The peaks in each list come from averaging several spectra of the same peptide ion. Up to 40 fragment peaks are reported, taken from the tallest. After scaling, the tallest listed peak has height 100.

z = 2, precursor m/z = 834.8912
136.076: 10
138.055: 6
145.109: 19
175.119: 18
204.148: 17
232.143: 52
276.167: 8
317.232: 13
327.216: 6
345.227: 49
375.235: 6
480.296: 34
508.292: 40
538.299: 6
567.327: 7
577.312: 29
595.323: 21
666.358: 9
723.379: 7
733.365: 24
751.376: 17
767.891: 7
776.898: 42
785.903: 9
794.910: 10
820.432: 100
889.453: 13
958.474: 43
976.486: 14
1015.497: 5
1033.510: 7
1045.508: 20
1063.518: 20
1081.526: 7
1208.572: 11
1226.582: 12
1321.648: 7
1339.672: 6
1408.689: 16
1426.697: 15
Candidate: (itraq4)-SLYSSS(ph)PGGAYVTR
Probability correct: 0.95
Chemical formula: C67[13C]3H110N18[15N]O26P
Monoisotopic mass: 1667.7678 Da
Backbone bonds with an ion: 11 of 13
Residues the ladder does not order: S5-S6, G9-A10
Ions assigned: {"y1": 175.119, "y2": 276.167, "y3": 375.235, "y4": 538.299, "y6": 666.358, "y7": 723.379, "y8": 820.432, "b1": 232.143, "b2": 345.227, "b3": 508.292, "b4": 595.323, "y9-H3PO4": 889.453, "y10-H3PO4": 976.486, "y11-H3PO4": 1063.518, "y12-H3PO4": 1226.582, "y13-H3PO4": 1339.672, "b2-H2O": 327.216, "b4-H2O": 577.312, "b6-H3PO4": 751.376, "b10-H3PO4": 1033.510, "a1": 204.148, "a2": 317.232, "a3": 480.296, "a4": 567.327, "p-H3PO4++": 785.903, "imm(Y)": 136.076, "tag ion": 145.109}

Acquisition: Sample source (organism): Mus musculus. Fragmentation used: HCD.